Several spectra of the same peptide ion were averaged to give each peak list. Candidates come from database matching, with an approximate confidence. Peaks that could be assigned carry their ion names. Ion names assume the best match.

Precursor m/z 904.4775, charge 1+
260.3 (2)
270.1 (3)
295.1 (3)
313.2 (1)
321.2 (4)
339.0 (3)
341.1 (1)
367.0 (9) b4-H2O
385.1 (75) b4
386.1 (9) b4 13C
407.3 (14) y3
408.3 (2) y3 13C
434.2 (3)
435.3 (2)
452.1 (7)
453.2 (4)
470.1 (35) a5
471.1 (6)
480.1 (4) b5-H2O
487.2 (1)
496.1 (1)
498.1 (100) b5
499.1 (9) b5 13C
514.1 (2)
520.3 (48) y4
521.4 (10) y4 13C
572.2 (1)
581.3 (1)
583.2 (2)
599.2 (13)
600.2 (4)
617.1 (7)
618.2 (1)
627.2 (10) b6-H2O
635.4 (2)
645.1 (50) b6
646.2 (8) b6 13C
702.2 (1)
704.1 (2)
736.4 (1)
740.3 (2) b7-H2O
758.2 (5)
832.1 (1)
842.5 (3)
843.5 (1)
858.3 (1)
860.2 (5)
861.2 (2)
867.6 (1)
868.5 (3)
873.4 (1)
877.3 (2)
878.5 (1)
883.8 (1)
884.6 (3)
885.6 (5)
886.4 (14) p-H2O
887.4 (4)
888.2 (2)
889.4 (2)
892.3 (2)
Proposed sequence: E(pyro)GTDLFLK (confident)
Modified residues: cyclisation to pyroglutamate on E1; Monoisotopic mass: 903.4702 Da; Explained intensity: 76%; Taxon: Escherichia coli

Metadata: Sampled organism(s): Escherichia coli. Frag. method: CID. Low-resolution MS/MS; allow 0.5 m/z on fragment masses.